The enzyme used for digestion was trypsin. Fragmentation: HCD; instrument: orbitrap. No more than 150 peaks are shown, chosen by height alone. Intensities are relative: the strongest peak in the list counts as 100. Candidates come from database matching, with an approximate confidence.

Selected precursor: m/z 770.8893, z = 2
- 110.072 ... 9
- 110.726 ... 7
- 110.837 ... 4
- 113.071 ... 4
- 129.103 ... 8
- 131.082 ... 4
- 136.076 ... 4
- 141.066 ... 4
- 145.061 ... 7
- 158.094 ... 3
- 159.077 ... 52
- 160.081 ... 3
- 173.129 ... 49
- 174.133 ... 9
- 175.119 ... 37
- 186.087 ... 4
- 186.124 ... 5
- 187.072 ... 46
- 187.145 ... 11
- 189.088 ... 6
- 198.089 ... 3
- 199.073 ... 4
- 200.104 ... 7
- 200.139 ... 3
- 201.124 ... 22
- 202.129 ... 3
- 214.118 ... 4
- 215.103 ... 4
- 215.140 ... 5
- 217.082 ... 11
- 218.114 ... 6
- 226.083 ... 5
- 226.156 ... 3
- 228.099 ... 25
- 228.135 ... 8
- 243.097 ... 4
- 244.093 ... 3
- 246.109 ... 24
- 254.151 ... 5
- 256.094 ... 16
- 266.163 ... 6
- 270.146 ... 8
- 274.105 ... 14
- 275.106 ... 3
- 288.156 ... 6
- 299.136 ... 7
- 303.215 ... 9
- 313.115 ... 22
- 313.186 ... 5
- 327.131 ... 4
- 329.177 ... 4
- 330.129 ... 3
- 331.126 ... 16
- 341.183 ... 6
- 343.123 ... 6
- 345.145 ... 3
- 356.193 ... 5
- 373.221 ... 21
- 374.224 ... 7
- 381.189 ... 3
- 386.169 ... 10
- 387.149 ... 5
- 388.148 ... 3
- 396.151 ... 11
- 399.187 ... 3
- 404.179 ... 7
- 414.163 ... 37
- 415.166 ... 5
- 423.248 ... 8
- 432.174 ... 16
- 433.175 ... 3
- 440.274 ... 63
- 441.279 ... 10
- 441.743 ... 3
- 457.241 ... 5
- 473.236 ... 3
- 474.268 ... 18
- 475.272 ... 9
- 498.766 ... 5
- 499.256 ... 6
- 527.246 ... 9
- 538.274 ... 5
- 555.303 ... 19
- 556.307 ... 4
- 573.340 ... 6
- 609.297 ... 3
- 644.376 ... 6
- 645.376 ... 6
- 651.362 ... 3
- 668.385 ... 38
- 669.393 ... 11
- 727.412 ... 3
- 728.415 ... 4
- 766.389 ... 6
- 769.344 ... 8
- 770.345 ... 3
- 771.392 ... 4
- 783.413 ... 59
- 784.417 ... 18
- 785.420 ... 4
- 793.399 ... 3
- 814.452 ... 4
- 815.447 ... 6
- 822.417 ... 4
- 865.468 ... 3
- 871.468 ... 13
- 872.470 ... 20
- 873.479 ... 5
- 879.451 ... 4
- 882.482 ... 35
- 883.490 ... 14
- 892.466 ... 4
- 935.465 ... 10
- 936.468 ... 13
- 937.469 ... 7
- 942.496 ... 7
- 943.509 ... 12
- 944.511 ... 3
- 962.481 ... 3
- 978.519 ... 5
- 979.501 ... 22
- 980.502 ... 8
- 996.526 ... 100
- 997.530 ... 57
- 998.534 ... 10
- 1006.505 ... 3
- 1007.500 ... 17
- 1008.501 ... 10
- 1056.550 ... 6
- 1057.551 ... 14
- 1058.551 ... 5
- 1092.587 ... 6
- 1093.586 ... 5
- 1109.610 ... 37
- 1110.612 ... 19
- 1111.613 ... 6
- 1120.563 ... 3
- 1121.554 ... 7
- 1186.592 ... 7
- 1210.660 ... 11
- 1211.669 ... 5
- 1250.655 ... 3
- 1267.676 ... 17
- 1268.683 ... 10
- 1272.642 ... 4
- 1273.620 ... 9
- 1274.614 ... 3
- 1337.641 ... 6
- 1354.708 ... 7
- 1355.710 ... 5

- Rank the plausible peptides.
  DASGTINVDIDHKR, very strong, 99%

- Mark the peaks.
  y(1) (175.119), y(2) (303.215), y(3) (440.274), y(4) (555.303), y(5) (668.385), y(6) (783.413), y(7) (882.482), y(7)^2+ (441.743), y(8) (996.526), y(8)^2+ (498.766), y(9) (1109.610), y(10) (1210.660), y(11) (1267.676), y(12) (1354.708), b(2) (187.072), b(3) (274.105), b(4) (331.126), b(5) (432.174), y(1)-NH3 (158.094), y(3)-NH3 (423.248), y(4)-NH3 (538.274), y(5)-NH3 (651.362), y(6)-NH3 (766.389), y(8)-H2O (978.519), y(8)-NH3 (979.501), y(9)-NH3 (1092.587), y(11)-NH3 (1250.655), b(3)-H2O (256.094), b(4)-H2O (313.115), b(5)-H2O (414.163), b(6)-H2O (527.246), a(2) (159.077), a(3) (246.109), a(5) (404.179), SG internal (145.061), NV-CO internal (186.124), TI-CO internal (187.145), IN-CO internal (200.139), NV internal (214.118), VD internal (215.103), TI internal (215.140), IN internal (228.135), HK internal (266.163), DHK internal (381.189), immonium H (110.072), a(2) isotope (160.081), b(3) isotope (275.106), b(5)-H2O isotope (415.166), b(5) isotope (433.175), y(3) isotope (441.279), y(4) isotope (556.307), y(5) isotope (669.393), y(6) isotope (784.417), y(6) 2nd isotope (785.420), y(7) isotope (883.490), y(8)-NH3 isotope (980.502), y(8) isotope (997.530), y(8) 2nd isotope (998.534), y(9)-NH3 isotope (1093.586), y(9) isotope (1110.612), y(9) 2nd isotope (1111.613), y(10) isotope (1211.669), y(11) isotope (1268.683), y(12) isotope (1355.710)

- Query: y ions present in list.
  y1, y2, y3, y4, y5, y6, y7, y8, y9, y10, y11 and y12.

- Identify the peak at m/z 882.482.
  It is y(7) at m/z 882.482: the last 7 residues (VDIDHKR), charge 1+.

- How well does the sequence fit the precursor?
  Calculation gives m/z 770.8893, hence an error of -0.1 ppm.